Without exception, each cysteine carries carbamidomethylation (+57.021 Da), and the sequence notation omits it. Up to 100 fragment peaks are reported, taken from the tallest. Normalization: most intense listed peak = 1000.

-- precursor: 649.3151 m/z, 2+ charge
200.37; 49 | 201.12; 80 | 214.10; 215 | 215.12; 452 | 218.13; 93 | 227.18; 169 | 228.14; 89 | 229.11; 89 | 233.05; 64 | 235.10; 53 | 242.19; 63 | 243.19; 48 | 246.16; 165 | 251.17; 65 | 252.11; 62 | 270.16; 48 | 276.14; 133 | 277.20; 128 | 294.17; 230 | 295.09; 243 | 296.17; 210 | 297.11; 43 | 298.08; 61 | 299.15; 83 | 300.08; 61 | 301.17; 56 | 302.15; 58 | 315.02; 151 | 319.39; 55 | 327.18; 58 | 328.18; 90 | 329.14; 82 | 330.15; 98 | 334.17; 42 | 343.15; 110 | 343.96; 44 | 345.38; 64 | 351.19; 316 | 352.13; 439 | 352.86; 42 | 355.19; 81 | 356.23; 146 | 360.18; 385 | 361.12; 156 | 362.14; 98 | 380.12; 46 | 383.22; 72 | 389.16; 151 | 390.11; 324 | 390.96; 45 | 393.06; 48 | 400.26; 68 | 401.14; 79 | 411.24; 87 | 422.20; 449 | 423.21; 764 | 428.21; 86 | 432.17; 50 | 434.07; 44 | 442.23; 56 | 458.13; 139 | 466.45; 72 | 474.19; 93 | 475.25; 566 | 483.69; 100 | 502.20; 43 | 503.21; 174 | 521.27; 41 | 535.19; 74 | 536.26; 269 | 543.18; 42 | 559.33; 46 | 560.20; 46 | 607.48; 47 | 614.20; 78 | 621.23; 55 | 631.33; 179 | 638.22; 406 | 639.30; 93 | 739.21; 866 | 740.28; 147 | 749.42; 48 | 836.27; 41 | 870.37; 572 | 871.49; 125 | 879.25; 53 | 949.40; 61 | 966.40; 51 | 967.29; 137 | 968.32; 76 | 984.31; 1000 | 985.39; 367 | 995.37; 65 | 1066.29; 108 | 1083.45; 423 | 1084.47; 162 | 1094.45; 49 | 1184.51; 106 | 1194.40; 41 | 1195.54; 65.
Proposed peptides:
* LTVNMTYDNAR [near certain, 99%]
Elemental formula: C54H88N16O19S
Theoretical neutral mass: 1296.6132 Da
Error: +1.9 ppm
Bond coverage: 9 of 10
Protein: Plipastatin synthase subunit D (ppsD, P94459)
Neutral mass: 1296.616 Da
Peaks accounted for: 246.16 (y2), 360.18 (y3), 475.25 (y4), 638.22 (y5), 739.21 (y6), 870.37 (y7), 984.31 (y8), 1083.45 (y9), 1184.51 (y10), 215.12 (b2), 428.21 (b4), 559.33 (b5), 343.15 (y3-NH3), 458.13 (y4-NH3), 621.23 (y5-NH3), 966.40 (y8-H2O), 411.24 (b4-NH3), 400.26 (a4), 639.30 (y5 iso1), 740.28 (y6 iso1), 871.49 (y7 iso1), 985.39 (y8 iso1), 1084.47 (y9 iso1)

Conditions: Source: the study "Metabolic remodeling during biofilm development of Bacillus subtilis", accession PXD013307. Sample species: Bacillus subtilis subsp. subtilis NCIB 3610 = ATCC 6051 = DSM 10. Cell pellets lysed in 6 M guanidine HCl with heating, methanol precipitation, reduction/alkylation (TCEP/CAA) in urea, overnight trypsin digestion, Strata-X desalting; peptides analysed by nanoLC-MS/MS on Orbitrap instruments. Recorded for this sample: strain: NCIB 3610; material: pellicle biofilm cells; time: 32 h. Protein cleavage by trypsin. MS2 fragmentation method: HCD. The fragment scans are low resolution (about ±0.5 m/z).